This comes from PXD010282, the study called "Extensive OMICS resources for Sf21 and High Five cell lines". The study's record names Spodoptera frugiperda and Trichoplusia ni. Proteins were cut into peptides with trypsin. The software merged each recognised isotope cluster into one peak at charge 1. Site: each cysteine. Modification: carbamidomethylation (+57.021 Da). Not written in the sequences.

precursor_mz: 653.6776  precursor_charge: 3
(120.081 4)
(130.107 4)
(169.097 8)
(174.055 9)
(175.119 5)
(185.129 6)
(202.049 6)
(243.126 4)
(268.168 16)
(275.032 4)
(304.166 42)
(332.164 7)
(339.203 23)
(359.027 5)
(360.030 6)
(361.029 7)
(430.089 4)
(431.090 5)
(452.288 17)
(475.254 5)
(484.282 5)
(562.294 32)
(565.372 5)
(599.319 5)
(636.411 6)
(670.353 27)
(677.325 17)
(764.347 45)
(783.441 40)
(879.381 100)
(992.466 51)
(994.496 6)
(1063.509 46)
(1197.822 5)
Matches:
  W(+31.99)IPAVALLALDSDSQTAR (probable)
Modified residues: dioxidation on W1
Elemental formula: C86H139N23O29
Theoretical neutral mass: 1958.0109 Da
Error: +0.0 ppm
Bonds covered: 12 of 17
Protein's organism: Trichoplusia ni
Interpreted peaks: int PA at 169.097 | y1 at 175.119 | int AL at 185.129 | int PAV at 268.168 | a2 at 304.166 | b2 at 332.164 | int PAVA at 339.203 | int PAVAL at 452.288 | y4 at 475.254 | y5 at 562.294 | int PAVALL at 565.372 | b5 at 599.319 | b6 at 670.353 | y6 at 677.325 | y7 at 764.347 | b7 at 783.441 | y8 at 879.381 | y9 at 992.466 | y10 at 1063.509